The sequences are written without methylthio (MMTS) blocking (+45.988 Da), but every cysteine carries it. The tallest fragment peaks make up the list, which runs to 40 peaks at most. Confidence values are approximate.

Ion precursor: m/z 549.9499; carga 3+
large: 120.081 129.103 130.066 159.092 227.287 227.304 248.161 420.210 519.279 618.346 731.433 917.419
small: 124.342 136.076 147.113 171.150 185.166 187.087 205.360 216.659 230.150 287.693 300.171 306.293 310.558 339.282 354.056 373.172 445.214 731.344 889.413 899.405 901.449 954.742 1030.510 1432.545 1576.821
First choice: TKEEGWWLVVGDTK - high, 99%
Molecular formula: C76H114N18O23 | Calculated monoisotopic mass: 1646.8304 Da | Explained intensity: 60% | Order not fixed by the main ion series: T1-K2, E3-W6, G11-D12
Ion assignments:
147.113 y1
248.161 y2
420.210 y4
519.279 y5
618.346 y6
731.433 y7
230.150 b2
731.344 b6
917.419 b7
1030.510 b8
129.103 y1-H2O
899.405 b7-H2O
300.171 WL internal
373.172 VGDT internal
159.092 Imm-W

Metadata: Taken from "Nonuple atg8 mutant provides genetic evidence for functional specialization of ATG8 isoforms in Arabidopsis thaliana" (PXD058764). Species sampled: Arabidopsis thaliana. Experimental condition: strain: Col-0; material: seedlings, 7-day-old; extract: streptavidin pull-down of biotinylated proteins, on-bead trypsin digest. Enzyme used for proteolysis: trypsin. The spectra come from Orbitrap Exploris 480, and fragmentation was by HCD.